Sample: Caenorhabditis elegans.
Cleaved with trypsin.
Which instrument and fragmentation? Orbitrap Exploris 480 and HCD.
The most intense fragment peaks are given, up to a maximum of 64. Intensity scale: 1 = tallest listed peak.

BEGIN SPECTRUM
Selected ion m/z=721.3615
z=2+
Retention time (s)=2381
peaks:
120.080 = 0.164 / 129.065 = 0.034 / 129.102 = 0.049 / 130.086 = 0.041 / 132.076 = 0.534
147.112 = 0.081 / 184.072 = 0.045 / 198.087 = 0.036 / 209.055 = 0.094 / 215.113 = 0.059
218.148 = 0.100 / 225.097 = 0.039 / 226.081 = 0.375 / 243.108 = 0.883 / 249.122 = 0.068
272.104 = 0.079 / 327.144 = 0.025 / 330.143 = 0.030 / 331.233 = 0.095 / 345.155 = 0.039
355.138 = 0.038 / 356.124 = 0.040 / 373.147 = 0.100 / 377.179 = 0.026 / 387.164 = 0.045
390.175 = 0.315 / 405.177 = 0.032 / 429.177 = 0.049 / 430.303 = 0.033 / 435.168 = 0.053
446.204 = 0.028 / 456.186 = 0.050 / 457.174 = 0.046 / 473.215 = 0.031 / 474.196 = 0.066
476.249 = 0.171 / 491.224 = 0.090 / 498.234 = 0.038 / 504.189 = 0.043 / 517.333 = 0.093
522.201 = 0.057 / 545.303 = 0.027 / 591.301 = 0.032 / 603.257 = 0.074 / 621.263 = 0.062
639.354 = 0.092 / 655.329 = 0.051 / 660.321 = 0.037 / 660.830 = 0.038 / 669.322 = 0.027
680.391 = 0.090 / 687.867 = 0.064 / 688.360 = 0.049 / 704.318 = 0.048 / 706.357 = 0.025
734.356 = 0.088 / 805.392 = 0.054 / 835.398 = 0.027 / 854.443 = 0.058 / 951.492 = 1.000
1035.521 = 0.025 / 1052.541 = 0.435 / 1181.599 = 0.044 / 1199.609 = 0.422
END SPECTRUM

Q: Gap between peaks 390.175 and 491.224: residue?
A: Peak-to-peak difference 101.049; matches threonine (T), residue mass 101.048.

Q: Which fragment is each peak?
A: 120.080: F immonium, 129.102: y1-H2O, 130.086: y1-NH3, 147.112: y1, 215.113: a2, 218.148: y2, 225.097: b2-H2O, 226.081: b2-NH3, 243.108: b2, 249.122: int(FT), 272.104: int(PC[+71.0371]), 331.233: y3, 373.147: b3-NH3, 377.179: int(QFT), 390.175: b3, 430.303: y4, 435.168: int(PC[+71.0371]Y), 473.215: b4-H2O, 474.196: b4-NH3, 476.249: y8++, 491.224: b4, 517.333: y5, 522.201: int(PC[+71.0371]YS), 591.301: y10-H2O++, 655.329: y11-H2O++, 680.391: y6, 734.356: int(PC[+71.0371]YSVL), 854.443: y7, 951.492: y8, 1035.521: y9-NH3, 1052.541: y9, 1181.599: y10-H2O, 1199.609: y10

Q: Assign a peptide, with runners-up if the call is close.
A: {"NQFTPC[+71.0371]YSVLAK": "highly likely"}

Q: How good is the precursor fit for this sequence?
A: The mass error is +0.9 ppm, as the calculated m/z is 721.3608.

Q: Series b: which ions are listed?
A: b2, b3 and b4.